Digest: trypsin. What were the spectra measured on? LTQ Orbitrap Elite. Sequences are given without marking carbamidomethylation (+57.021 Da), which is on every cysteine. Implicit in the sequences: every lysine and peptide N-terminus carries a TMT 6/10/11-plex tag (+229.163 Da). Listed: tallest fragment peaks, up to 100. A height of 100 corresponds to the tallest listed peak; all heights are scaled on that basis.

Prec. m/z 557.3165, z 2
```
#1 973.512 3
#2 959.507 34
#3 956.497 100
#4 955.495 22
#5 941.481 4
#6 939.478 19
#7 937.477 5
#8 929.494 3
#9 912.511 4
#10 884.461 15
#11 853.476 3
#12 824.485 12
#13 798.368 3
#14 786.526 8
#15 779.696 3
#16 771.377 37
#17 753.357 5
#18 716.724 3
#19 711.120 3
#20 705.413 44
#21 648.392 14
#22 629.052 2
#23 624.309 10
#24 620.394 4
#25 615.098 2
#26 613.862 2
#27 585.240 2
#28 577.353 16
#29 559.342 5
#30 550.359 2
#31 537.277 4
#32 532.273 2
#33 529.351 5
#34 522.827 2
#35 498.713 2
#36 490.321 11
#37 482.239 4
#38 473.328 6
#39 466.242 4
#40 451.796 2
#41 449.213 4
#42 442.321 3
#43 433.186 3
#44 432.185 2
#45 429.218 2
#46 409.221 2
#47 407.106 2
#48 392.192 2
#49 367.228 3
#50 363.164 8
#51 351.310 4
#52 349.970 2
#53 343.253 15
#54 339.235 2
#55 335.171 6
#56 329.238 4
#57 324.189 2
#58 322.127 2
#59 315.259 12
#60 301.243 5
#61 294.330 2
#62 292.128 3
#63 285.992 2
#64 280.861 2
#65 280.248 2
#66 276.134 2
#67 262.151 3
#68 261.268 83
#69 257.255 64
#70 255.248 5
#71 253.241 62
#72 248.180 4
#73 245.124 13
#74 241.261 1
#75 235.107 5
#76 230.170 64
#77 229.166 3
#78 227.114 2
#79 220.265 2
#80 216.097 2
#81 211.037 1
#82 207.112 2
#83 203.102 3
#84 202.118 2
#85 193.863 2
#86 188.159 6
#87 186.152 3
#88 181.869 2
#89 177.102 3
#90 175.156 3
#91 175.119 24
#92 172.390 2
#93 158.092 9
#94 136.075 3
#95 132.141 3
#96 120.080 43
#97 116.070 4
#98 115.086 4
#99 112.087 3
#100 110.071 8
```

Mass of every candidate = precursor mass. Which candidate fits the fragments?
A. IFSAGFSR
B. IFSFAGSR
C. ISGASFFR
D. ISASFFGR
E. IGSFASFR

Option: A; peptide: IFSAGFSR. Series b and y, matched ions: 12 for A, 8 for B, 3 for C, 3 for D and 5 for E.

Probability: 99%
Fragment matches: intact tag at 230.170 | b5 at 705.413 | imm F at 120.080 | y7 at 771.377 | y1 at 175.119 | b3 at 577.353 | b1 at 343.253 | b4 at 648.392 | y2-NH3 at 245.124 | a1 at 315.259 | b2 at 490.321 | y6 at 624.309 | y1-NH3 at 158.092 | FSAG internal at 363.164 | b3-H2O at 559.342 | y4-NH3 at 449.213 | y5 at 537.277 | a4 at 620.394 | y4 at 466.242 | imm R-NH3 at 112.087 | y2 at 262.151 | GFS internal at 292.128 | y3-NH3 at 392.192 | AGF internal at 276.134 | SAG internal at 216.097 | y3 at 409.221